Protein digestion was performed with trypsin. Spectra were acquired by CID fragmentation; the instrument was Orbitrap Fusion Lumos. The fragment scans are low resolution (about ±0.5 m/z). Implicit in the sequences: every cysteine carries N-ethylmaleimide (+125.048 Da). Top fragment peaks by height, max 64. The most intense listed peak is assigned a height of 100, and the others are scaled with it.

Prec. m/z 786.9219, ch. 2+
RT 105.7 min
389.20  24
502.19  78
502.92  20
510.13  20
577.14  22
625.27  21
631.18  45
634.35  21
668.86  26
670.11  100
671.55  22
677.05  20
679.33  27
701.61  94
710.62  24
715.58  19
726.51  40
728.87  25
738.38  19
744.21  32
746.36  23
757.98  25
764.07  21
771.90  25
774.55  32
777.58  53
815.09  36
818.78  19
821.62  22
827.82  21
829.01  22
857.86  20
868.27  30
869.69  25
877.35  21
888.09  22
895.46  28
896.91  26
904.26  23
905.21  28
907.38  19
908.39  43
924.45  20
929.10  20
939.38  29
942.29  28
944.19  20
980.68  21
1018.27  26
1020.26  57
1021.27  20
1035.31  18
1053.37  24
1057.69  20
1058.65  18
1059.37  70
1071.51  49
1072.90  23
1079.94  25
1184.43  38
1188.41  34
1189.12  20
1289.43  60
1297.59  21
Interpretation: GIITEDEALELLEK
Estimated probability: 99%
Molecular formula: C69H117N15O26 | Theoretical neutral mass: 1571.8294 Da | Intensity explained: 31% | Order taken from the database: G1-I2, D6-A8, E13-K14
Matched peaks:
ion	m/z
y3	389.20
y4	502.19
y5	631.18
y12^2	701.61
y6	744.21
parent-18^2	777.58
b9	942.29
b10-18	1053.37
y9	1059.37
b11	1184.43
y10	1188.41
y11	1289.43
b12	1297.59